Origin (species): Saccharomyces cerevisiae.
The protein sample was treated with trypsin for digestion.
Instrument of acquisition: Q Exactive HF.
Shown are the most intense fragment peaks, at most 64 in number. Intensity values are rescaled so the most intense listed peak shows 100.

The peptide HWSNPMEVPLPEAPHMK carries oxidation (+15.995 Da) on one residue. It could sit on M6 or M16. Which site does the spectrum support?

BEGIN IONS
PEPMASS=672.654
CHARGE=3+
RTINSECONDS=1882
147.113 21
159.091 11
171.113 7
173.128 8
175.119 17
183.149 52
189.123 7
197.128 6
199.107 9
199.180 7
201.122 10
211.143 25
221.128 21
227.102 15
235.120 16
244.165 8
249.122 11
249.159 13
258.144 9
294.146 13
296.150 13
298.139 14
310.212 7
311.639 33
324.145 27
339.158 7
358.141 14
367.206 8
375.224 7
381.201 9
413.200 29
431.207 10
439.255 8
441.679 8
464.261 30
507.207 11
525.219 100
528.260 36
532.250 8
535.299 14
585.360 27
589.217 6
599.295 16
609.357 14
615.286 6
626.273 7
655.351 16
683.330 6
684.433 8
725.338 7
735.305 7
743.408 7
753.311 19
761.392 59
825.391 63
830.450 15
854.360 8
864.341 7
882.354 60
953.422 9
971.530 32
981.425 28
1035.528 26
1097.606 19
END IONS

The ions y4 at 528.260, y7 at 825.391 and b7 at 882.354 fit M16 and not M6. The modification sits at M16, so the peptide is HWSNPMEVPLPEAPHM[+15.9949]K.

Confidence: confident
Peak identities: 147.113 y1 | 159.091 imm W | 183.149 int(PL-CO) | 197.128 int(VP) | 199.107 int(PE-CO) | 211.143 int(PL) | 227.102 int(PE) | 235.120 int(PH) | 294.146 y2 | 296.150 a2 | 298.139 int(PEA) | 310.212 int(VPL) | 311.639 b5(2+) | 324.145 b2 | 358.141 int(PME) | 367.206 y3-CH4SO | 381.201 y7-CH4SO(2+) | 413.200 y7(2+) | 431.207 y3 | 439.255 int(EVPL) | 441.679 b7(2+) | 464.261 y4-CH4SO | 507.207 b4-H2O | 525.219 b4 | 528.260 y4 | 532.250 int(PEAPH) | 535.299 y5-CH4SO | 599.295 y5 | 735.305 b6-H2O | 753.311 b6 | 761.392 y7-CH4SO | 825.391 y7 | 854.360 a7 | 864.341 b7-H2O | 882.354 b7 | 953.422 a8 | 971.530 y9-CH4SO | 981.425 b8 | 1035.528 y9